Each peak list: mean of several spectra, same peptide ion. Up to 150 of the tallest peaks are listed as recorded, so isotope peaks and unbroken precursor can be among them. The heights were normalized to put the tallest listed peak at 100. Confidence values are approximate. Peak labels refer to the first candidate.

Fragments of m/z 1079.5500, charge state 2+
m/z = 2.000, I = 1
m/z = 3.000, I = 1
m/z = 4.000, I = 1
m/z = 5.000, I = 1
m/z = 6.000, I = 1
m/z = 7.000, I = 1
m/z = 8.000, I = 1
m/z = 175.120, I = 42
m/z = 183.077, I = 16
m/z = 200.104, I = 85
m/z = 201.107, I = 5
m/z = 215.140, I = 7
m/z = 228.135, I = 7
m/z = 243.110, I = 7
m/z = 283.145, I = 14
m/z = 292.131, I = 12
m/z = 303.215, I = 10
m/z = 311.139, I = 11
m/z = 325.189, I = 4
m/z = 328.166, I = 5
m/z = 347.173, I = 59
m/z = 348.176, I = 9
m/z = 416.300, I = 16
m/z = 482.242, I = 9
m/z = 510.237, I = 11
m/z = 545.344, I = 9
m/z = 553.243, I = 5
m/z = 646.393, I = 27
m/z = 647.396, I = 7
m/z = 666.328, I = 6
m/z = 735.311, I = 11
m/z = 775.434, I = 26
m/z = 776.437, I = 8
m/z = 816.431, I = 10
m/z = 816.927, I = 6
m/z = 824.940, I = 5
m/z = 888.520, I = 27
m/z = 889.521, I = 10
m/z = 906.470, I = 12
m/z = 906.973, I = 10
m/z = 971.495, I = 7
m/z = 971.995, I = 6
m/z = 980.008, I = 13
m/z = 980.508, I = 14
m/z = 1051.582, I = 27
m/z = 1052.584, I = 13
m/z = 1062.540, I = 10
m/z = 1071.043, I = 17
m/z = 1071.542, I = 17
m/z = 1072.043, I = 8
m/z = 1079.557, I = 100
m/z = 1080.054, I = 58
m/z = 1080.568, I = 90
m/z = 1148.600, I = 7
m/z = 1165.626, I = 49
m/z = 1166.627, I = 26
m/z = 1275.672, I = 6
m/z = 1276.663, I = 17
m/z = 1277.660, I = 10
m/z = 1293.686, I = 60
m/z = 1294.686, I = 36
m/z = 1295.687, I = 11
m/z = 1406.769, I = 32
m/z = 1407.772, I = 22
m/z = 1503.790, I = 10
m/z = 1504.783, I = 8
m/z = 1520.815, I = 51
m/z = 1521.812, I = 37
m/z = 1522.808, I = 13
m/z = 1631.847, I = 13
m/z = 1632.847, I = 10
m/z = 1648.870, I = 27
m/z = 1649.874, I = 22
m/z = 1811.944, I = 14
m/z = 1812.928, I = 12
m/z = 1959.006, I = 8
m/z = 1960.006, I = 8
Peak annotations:
m/z 1079.557: prec++
m/z 1080.568: prec++ 2nd isotope
m/z 200.104: b2
m/z 1293.686: y10
m/z 347.173: b3
m/z 1080.054: prec++ isotope
m/z 1520.815: y12
m/z 1165.626: y9
m/z 175.120: y1
m/z 1521.812: y12 isotope
m/z 1294.686: y10 isotope
m/z 1406.769: y11
m/z 1648.870: y13
m/z 646.393: y5
m/z 888.520: y7
m/z 1051.582: y8
m/z 775.434: y6
m/z 1166.627: y9 isotope
m/z 1407.772: y11 isotope
m/z 1649.874: y13 isotope
m/z 1071.542: prec-NH3++ isotope
m/z 1276.663: y10-NH3
m/z 1071.043: prec-NH3++
m/z 183.077: b2-NH3
m/z 416.300: y3
m/z 980.508: y15++ isotope
m/z 283.145: int. FY-CO
m/z 1811.944: y14
m/z 1631.847: y13-NH3
m/z 1052.584: y8 isotope
m/z 980.008: y15++
m/z 1522.808: y12 2nd isotope
m/z 1812.928: y14 isotope
m/z 906.470: y14++
m/z 292.131: int. YQ
m/z 510.237: b4
m/z 1295.687: y10 2nd isotope
m/z 311.139: int. FY
m/z 735.311: b6-NH3
m/z 303.215: y2
m/z 889.521: y7 isotope
m/z 1503.790: y12-NH3
m/z 906.973: y14++ isotope
m/z 816.431: y13-NH3++
m/z 1632.847: y13-NH3 isotope
m/z 1277.660: y10-NH3 isotope
m/z 482.242: a4
m/z 545.344: y4
m/z 348.176: b3 isotope
m/z 1960.006: y15 isotope
m/z 1504.783: y12-NH3 isotope
m/z 776.437: y6 isotope
m/z 1072.043: prec-NH3++ 2nd isotope
m/z 1959.006: y15
m/z 971.495: y15-NH3++
m/z 243.110: int. QN
m/z 1148.600: y9-NH3
m/z 647.396: y5 isotope
m/z 228.135: int. NL
m/z 816.927: y13-NH3++ isotope
m/z 1275.672: y10-H2O
m/z 971.995: y15-NH3++ isotope
m/z 824.940: y13++
m/z 201.107: b2 isotope
m/z 553.243: int. FYQN
Rank 1: AQFYQNLQNYLETELKR
Conf.: almost certain
Modifications: none | Molecular formula: C97H148N26O30 | Explained intensity: 98% | Backbone bonds with an ion: 15 of 16 | Protein match: Exodeoxyribonuclease III (xthA, P09030) | Location: 126-142 | Taxon: Escherichia coli | Residues whose order the peaks leave open: A1-Q2

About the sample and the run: Sample source (organism): Escherichia coli. Fragmentation: HCD.